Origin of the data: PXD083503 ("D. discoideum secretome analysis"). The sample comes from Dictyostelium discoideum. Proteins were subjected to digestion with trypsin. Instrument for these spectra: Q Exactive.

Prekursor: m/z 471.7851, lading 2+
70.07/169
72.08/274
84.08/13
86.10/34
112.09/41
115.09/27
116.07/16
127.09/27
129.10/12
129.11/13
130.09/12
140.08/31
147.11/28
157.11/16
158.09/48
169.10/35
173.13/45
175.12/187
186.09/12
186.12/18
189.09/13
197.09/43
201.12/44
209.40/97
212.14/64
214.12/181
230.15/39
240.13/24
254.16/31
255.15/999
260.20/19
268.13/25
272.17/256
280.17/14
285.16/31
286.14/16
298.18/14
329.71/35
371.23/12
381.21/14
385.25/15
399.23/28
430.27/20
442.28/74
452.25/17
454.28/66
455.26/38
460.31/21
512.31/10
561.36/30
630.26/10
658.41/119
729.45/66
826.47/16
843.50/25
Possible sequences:
1) VNAPTSIIK (firm, 99%)
Chemical formula: C42H75N11O13
Calculated monoisotopic mass: 941.5546 Da
Error: +1.1 ppm
Bonds covered: 7 of 8
Protein's organism: Dictyostelium discoideum
Residues whose order the peaks leave open: S6-I7
Peak labels: 147.11 -> y1 | 260.20 -> y2 | 460.31 -> y4 | 561.36 -> y5 | 658.41 -> y6 | 329.71 -> y6^2+ | 729.45 -> y7 | 843.50 -> y8 | 214.12 -> b2 | 285.16 -> b3 | 129.10 -> y1-H2O | 130.09 -> y1-NH3 | 826.47 -> y8-NH3 | 197.09 -> b2-NH3 | 268.13 -> b3-NH3 | 186.12 -> a2 | 286.14 -> int. PTS | 399.23 -> int. PTSI | 512.31 -> int. PTSII | 70.07 -> imm(P) | 72.08 -> imm(V) | 84.08 -> imm(K-NH3) | 86.10 -> imm(L/I)